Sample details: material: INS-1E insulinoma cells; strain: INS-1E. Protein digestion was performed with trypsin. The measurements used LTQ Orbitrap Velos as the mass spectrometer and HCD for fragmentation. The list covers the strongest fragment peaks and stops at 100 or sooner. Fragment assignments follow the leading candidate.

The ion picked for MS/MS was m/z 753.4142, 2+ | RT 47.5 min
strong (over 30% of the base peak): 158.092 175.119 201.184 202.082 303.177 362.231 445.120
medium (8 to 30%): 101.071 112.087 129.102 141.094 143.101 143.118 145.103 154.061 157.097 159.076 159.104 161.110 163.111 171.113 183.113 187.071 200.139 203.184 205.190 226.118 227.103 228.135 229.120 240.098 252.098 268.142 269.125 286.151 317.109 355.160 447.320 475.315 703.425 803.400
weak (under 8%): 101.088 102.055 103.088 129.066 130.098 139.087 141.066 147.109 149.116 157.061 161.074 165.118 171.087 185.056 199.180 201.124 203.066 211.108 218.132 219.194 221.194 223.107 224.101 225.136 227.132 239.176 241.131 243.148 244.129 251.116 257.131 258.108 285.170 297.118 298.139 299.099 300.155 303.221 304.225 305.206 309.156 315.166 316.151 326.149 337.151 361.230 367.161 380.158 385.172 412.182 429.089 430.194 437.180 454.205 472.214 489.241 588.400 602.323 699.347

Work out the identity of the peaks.
175.119 = y1 +R, 303.177 = y2 +Q, 489.241 = y4 +GE, 602.323 = y5 +I, 803.400 = y7 +SN, 362.231 = b1 +(itraq8)-G, 475.315 = b2 +I, 588.400 = b3 +I, 703.425 = b4 +D, 158.092 = y1-NH3, 285.170 = y2-H2O, 286.151 = y2-NH3, 472.214 = y4-NH3, 699.347 = y6-NH3, 447.320 = a2, 298.139 = internal IDS-H2O, 299.099 = internal DSN-H2O, 300.155 = internal IGE, 315.166 = internal SNI, 316.151 = internal IDS, 317.109 = internal DSN, 430.194 = internal IDSN, 101.071 = imm(Q), 102.055 = imm(E), 112.087 = imm(R-NH3), 305.206 = cleaved tag

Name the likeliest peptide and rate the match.
(itraq8)-GIIDSNIGEQR (confidence 99%)

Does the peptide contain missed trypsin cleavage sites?
None present.

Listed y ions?
y1, y2, y4, y5 and y7.

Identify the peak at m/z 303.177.
That's y2 at m/z 303.177, in other words the last 2 residues (QR), charge 1+.